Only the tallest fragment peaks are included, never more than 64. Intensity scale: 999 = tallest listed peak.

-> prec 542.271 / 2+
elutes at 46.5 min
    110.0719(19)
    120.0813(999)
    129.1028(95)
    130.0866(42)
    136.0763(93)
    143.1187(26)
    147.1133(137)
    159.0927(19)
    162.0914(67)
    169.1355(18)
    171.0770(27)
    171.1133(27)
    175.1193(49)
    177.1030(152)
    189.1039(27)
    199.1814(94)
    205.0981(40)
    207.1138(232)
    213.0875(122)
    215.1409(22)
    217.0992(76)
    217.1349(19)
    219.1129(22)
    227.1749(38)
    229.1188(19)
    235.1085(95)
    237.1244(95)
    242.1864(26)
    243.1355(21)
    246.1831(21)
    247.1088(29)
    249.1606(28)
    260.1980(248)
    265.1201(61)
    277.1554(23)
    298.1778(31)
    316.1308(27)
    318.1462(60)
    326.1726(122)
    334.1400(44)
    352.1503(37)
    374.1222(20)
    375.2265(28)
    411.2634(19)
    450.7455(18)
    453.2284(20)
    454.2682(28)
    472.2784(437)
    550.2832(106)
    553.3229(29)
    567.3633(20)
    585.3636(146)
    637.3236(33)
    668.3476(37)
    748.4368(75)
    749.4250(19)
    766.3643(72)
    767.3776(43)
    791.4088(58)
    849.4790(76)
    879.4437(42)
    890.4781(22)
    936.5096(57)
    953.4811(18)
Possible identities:
  GFLEEDFVK - tentative
  GFIEEDFVK - tentative
Observed mass: 1082.527 Da
Annotated peaks under the best match: 120.08 = immonium F | 129.10 = y1-18 | 130.09 = y1-17 | 147.11 = y1 | 177.10 = a2 | 205.10 = b2 | 246.18 = y2 | 374.12 = int. EED | 637.32 = y5 | 766.36 = y6 | 879.44 = y7

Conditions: Proteins were cut into peptides with trypsin. The experiment used HCD for fragmentation.